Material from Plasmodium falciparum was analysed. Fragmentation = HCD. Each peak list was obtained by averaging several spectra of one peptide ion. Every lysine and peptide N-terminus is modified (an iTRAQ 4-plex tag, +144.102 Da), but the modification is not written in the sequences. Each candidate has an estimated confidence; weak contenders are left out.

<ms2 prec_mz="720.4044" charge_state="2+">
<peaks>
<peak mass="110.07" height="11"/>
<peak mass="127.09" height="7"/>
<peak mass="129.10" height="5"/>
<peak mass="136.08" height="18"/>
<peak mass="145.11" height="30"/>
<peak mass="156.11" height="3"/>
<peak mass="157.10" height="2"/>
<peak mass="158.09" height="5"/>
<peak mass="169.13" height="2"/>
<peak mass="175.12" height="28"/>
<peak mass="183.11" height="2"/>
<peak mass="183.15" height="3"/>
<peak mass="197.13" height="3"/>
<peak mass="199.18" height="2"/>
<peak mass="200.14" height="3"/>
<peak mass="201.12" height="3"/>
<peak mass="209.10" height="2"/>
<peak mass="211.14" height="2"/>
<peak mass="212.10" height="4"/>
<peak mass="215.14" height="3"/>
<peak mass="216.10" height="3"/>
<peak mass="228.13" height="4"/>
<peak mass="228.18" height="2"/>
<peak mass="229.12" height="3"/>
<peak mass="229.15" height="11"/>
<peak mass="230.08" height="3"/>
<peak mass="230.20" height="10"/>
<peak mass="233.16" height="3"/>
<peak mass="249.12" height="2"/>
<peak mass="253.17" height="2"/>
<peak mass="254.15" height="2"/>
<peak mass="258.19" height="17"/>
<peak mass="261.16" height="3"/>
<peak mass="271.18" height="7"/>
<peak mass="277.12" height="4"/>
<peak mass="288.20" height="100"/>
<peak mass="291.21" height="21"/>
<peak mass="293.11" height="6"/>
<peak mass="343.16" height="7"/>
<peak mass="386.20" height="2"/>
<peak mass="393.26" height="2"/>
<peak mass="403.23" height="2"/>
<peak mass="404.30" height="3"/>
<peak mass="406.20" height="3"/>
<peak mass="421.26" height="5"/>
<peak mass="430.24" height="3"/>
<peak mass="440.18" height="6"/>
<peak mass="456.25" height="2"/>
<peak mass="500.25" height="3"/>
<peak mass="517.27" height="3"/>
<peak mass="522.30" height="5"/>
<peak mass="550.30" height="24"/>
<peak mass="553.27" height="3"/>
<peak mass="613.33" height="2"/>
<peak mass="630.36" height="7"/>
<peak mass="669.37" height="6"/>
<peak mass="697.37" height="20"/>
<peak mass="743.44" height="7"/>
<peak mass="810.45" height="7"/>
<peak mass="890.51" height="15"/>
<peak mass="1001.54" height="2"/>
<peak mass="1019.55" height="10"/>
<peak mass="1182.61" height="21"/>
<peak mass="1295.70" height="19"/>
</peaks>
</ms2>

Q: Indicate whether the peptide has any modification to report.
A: No.

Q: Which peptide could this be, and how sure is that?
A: LYEFILNDIR
How sure: 0.99

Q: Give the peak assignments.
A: immonium Y at 136.08, cleaved tag at 145.11, y1-NH3+ at 158.09, y1+ at 175.12, int. LN-CO at 200.14, int. DI-CO at 201.12, int. LN at 228.13, int. DI at 229.12, int. ND at 230.08, a1+ at 230.20, int. FI-CO at 233.16, int. EF-CO at 249.12, b1+ at 258.19, int. FI at 261.16, y2-NH3+ at 271.18, int. EF at 277.12, y2+ at 288.20, int. YE at 293.11, int. LND at 343.16, y3-NH3+ at 386.20, a2+ at 393.26, y3+ at 403.23, b2+ at 421.26, int. YEF at 440.18, int. ILND at 456.25, y4-NH3+ at 500.25, y4+ at 517.27, a3+ at 522.30, b3+ at 550.30, int. YEFI at 553.27, y5-NH3+ at 613.33, y5+ at 630.36, a4+ at 669.37, b4+ at 697.37, y6+ at 743.44, b5+ at 810.45, y7+ at 890.51, y8-H2O+ at 1001.54, y8+ at 1019.55, y9+ at 1182.61

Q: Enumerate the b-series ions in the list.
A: b1, b2, b3, b4 and b5.

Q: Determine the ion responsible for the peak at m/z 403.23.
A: m/z 403.23: y3+, the last 3 residues (DIR), charge 1+.

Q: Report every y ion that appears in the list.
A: y1, y2, y3, y4, y5, y6, y7, y8 and y9.